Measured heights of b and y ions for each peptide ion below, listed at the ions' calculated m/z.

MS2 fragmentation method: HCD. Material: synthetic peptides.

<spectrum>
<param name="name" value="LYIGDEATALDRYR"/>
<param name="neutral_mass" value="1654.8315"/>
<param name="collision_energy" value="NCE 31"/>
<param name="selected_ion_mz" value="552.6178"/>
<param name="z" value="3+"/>
<MZ>175.119 247.645 277.155 338.182 390.239 447.743 483.262 494.283 547.783 605.297 609.310 633.807 690.349 722.394 741.367 771.881 793.432</MZ>
<ab>4.5 1.4 17.3 1.0 0.4 0.8 4.6 5.9 15.2 5.8 0.6 58.3 100.0 0.5 0.5 23.3 0.6</ab>
<ann>"y1" "y3(2+)" "b2" "y2" "b3" "y7(2+)" "y8(2+)" "y3" "y9(2+)" "y10(2+)" "y4" "y11(2+)" "y12(2+)" "y5" "b13(2+)" "y13(2+)" "y6"</ann>
</spectrum>

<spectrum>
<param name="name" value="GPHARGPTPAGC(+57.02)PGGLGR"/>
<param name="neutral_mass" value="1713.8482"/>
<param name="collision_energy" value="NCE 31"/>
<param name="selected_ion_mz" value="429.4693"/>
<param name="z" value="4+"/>
<MZ>155.081 175.119 232.140 278.664 291.156 292.140 345.224 387.704 402.246 436.230 459.267 471.749 500.260 519.279 556.320 580.275 774.401 999.512</MZ>
<ab>12.0 12.6 11.2 82.5 3.8 4.2 8.5 30.2 47.6 10.8 86.5 44.0 67.4 13.6 100.0 38.5 26.0 9.2</ab>
<ann>"b2" "y1" "y2" "y6(2+)" "b9(3+)" "b3" "y3" "b8(2+)" "y4" "b9(2+)" "y5" "b10(2+)" "b11(2+)" "b5" "y6" "b12(2+)" "b8" "b11"</ann>
</spectrum>

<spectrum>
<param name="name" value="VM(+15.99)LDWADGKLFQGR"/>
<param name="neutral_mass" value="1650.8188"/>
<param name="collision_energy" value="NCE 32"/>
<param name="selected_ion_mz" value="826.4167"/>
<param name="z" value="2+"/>
<MZ>175.119 232.140 247.111 360.195 360.199 460.751 475.222 496.270 507.267 589.309 620.352 646.821 646.823 661.301 703.365 732.339 748.446 776.882 805.468 847.365 920.495 991.532 1145.566 1177.611 1292.634 1292.638 1405.722</MZ>
<ab>9.8 15.8 75.8 34.7 34.7 4.3 24.9 5.4 34.1 29.9 38.0 21.7 21.7 5.7 33.9 4.9 9.7 16.0 100.0 3.2 75.0 99.4 2.2 75.0 54.2 54.2 55.3</ab>
<ann>"y1" "y2" "b2" "b3" "y3" "y8(2+)" "b4" "y9(2+)" "y4" "y10(2+)" "y5" "b11(2+)" "y11(2+)" "b5" "y12(2+)" "b6" "y6" "y13(2+)" "y7" "b7" "y8" "y9" "b10" "y10" "b11" "y11" "y12"</ann>
</spectrum>

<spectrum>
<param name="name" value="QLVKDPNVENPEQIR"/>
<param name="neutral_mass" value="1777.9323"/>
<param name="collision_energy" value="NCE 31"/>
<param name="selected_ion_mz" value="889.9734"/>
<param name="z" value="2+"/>
<MZ>175.119 242.150 341.218 416.262 584.340 598.307 642.357 719.868 769.402 885.442 1195.607 1310.634 1438.729</MZ>
<ab>16.8 17.4 21.5 4.8 16.8 7.1 14.3 16.2 21.4 16.9 100.0 29.2 6.7</ab>
<ann>"y1" "b2" "b3" "y3" "b5" "y10(2+)" "y5" "y12(2+)" "y13(2+)" "y7" "y10" "y11" "y12"</ann>
</spectrum>

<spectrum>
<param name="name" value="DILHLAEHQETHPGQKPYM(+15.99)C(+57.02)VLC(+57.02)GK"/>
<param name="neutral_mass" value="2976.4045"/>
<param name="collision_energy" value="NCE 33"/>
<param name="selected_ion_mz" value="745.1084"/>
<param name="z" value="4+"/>
<MZ>147.113 204.134 229.118 240.134 364.165 465.246 477.249 479.261 572.253 576.317 592.345 593.796 636.301 644.320 663.382 712.849 728.841 736.348 777.367 792.425 796.029 833.724 834.395 883.383 1143.500 1193.541</MZ>
<ab>56.5 47.8 76.7 24.5 100.0 15.9 57.8 74.1 27.8 16.7 54.3 23.3 26.7 42.2 25.2 36.5 16.3 71.7 88.7 24.4 23.5 16.4 31.7 21.6 66.3 15.1</ab>
<ann>"y1" "y2" "b2" "b4(2+)" "y3" "b8(2+)" "y4" "b4" "y9(2+)" "y5" "b5" "b10(2+)" "y10(2+)" "b11(2+)" "b6" "b12(2+)" "y12(2+)" "y6" "y13(2+)" "b7" "y20(3+)" "y21(3+)" "b21(3+)" "y7" "y9" "y20(2+)"</ann>
</spectrum>